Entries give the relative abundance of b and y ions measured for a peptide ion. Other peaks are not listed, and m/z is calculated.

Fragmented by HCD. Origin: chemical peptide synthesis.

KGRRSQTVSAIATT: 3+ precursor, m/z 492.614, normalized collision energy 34
536.305 | 100 b10²⁺
592.847 | 98 b11²⁺
628.365 | 78 b12²⁺
120.066 | 40 y1
221.113 | 23 y2
500.786 | 10 b9²⁺
678.889 | 5 b13²⁺
457.270 | 2 b8²⁺
585.358 | 2 b5
1071.602 | 2 b10

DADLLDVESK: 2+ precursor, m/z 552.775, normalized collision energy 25
690.367 | 100 y6
302.098 | 98 b3
577.283 | 68 y5
918.478 | 61 y8
187.071 | 56 b2
803.451 | 35 y7
415.182 | 32 b4
234.145 | 14 y2
462.256 | 12 y4
363.187 | 10 y3
528.266 | 10 b5
147.113 | 3 y1
459.743 | 3 y8²⁺
643.293 | 3 b6
402.229 | 2 y7²⁺
742.362 | 2 b7

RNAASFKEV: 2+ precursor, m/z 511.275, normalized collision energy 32
647.326 | 100 b6
452.735 | 87 b8²⁺
775.421 | 51 b7
500.258 | 30 b5
413.226 | 10 b4
375.224 | 7 y3
247.129 | 4 y2
388.214 | 4 b7²⁺
118.086 | 3 y1
342.188 | 2 b3
904.464 | 2 b8
271.151 | 1 b2